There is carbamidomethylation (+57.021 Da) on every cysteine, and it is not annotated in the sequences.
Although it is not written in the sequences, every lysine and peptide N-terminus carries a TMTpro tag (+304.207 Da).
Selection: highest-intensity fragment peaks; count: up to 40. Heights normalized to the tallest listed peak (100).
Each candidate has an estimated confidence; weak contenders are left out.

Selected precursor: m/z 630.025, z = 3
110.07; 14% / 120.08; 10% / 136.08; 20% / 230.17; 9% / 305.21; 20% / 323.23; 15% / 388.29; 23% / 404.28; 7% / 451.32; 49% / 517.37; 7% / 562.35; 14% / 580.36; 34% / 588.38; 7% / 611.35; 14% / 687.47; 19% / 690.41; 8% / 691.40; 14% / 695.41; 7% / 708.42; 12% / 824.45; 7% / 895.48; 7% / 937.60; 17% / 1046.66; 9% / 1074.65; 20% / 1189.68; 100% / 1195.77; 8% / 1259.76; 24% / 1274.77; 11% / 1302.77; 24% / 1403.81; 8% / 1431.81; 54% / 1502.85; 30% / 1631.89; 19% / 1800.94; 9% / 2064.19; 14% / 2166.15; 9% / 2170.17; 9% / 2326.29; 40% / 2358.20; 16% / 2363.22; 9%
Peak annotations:
ion	m/z
y1 +K	451.32
y2 +C	611.35
b1 +V	404.28
b2 +L	517.37
b4 +LG	687.47
imm Y	136.08
cleaved tag	305.21
Peptide candidates:
1) VLLGYANNQCK (0.99)
Mods: only the fixed ones; Monoisotopic mass: 1887.0533 Da; Backbone bonds with an ion: 5 of 10; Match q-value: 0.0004; From protein: Glyoxalase domain-containing protein 4 (GLOD4, A0A9F2WKH8); Location: 173-183; Taxon: Python bivittatus; Stretches of unproven order: L3-G4, Y5-Q9

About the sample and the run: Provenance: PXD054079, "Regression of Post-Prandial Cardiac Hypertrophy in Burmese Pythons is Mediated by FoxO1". The origin of the sample is Python bivittatus. Recorded for this sample: material: heart ventricle tissue; mixed: pooled feeding timepoints (TMT multiplex). Digestion: trypsin. Measured on Q Exactive HF-X. Fragment m/z values are singly charged equivalents where a charge could be assigned, and as recorded otherwise.